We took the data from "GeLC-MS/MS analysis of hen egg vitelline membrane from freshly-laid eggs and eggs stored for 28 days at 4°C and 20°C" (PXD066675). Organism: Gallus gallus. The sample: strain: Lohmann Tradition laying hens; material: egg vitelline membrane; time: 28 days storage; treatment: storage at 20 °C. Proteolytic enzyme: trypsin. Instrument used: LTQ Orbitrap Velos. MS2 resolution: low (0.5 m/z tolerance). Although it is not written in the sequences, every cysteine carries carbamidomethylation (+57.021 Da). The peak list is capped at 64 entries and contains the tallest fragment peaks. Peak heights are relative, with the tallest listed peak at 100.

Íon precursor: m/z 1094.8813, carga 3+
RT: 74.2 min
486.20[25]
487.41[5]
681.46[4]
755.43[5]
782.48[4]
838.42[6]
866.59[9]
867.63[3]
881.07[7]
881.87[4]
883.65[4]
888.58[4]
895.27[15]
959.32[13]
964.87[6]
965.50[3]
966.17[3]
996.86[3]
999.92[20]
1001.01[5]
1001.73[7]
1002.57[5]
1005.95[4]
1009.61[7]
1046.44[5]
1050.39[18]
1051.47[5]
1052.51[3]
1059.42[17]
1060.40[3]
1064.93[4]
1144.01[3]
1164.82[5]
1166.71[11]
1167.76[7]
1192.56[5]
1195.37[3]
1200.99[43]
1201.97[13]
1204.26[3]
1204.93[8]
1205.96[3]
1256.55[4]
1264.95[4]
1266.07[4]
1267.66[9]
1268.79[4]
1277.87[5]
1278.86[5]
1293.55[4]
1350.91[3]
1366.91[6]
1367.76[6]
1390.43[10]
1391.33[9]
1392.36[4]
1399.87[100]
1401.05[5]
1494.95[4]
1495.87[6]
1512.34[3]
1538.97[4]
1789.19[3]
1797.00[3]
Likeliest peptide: FAGDNRNLIYITCHLKVTPADQGPDPQNK
ID confidence: high
Other contenders: n/a
Explained intensity: 50%
Backbone bonds with an ion: 13 of 28
Protein match: Zona pellucida sperm-binding protein 3 (ZP3, P79762)
Protein positions: 283-311
Protein's organism: Gallus gallus
Observed mass: 3281.622 Da
Residues whose order the peaks leave open: F1-L8, T12-C13, H14-L15, P19-D21, P24-D25, P26-K29
Labelled peaks:
- y4, 486.20
- y6-NH3, 681.46
- y7, 755.43
- y8-NH3, 866.59
- y8-NH3 iso1, 867.63
- y8, 883.65
- b8, 888.58
- b15++ or b24+++, 895.27
- b16++, 959.32
- b17-H2O++, 999.92
- b9, 1001.73
- b9 iso1, 1002.57
- b18-H2O++, 1050.39
- b18++, 1059.42
- b10, 1164.82
- y11, 1166.71
- y11 iso1, 1167.76
- b21++, 1200.99
- b22++, 1264.95
- y12, 1267.66
- y12 iso1, 1268.79
- b11, 1277.87
- b11 iso1, 1278.86
- b23++, 1293.55
- y13, 1366.91
- y13 iso1, 1367.76
- y14, 1494.95
- b13, 1538.97
- b15, 1789.19